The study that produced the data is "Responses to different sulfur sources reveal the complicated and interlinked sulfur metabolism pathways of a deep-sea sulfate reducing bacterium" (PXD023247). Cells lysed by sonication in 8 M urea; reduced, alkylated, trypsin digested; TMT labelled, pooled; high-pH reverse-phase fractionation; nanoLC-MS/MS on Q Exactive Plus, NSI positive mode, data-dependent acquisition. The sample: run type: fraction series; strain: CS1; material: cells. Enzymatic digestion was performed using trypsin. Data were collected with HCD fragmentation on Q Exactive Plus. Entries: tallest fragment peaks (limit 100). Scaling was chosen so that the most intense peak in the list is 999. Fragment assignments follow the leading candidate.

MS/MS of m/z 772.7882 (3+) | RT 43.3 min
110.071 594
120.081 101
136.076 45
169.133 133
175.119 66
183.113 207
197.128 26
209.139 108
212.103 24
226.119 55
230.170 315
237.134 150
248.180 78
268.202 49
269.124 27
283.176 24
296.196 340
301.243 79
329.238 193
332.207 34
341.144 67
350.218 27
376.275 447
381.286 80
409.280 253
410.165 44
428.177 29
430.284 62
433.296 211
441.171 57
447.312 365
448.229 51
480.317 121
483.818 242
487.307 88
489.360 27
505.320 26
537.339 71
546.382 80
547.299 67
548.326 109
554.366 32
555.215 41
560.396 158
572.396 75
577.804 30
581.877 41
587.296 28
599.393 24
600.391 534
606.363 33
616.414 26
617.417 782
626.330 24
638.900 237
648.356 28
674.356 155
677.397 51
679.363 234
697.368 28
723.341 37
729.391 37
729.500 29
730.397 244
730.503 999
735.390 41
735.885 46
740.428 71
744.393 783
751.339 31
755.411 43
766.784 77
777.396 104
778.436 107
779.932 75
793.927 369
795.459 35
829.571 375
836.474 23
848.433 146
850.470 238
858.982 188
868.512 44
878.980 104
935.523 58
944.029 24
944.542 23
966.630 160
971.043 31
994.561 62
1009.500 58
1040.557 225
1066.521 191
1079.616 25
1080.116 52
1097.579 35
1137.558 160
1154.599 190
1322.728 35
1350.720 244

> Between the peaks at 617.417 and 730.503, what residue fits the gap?
Observed difference: 113.086. Matching residue: leucine or isoleucine (L/I). Residue mass: 113.084.

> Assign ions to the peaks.
730.503 y_5 | 744.393 b_14(2+) | 617.417 y_4 | 110.071 imm. H | 600.391 b_4 | 376.275 y_1 | 829.571 y_6 | 793.927 b_15(2+) | 447.312 y_2 | 230.170 intact tag | 1350.720 b_13 | 483.818 y_7(2+) | 850.470 b_16(2+) | 638.900 y_11(2+) | 1040.557 b_9 | 329.238 b_1 | 1154.599 b_11 | 858.982 y_16(2+) | 966.630 y_7 | 560.396 y_3 | 237.134 internal VH | 169.133 internal PV-CO | 209.139 internal VH-CO | 878.980 b_17(2+) | 487.307 b_3 | 301.243 a_1 | 766.784 precursor-H2O(3+) | 572.396 a_4 | 430.284 b_2 | 994.561 y_19(2+) | 935.523 b_18(2+) | 441.171 internal PGNGD | 735.885 b_14-NH3(2+) | 868.512 b_7 | 581.877 y_9(2+) | 735.390 b_14-H2O(2+) | 1097.579 b_10 | 1322.728 a_13 | 971.043 b_19(2+) | 269.124 internal PGN | 350.218 internal HVL | 197.128 internal PV | 212.103 internal GGP | 944.029 y_18(2+)

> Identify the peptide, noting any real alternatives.
(tmt)-VTGLPGNGDGGPVHVLGIAK(tmt)
Assignment confidence: 0.99
Looks chimeric with: (tmt)-EAFAEAPQDSFVTM(ox)GIK(tmt) (3+), giving 489.360 y_2 | 546.382 y_3 | 648.356 b_4 | 777.396 b_5 | 848.433 b_6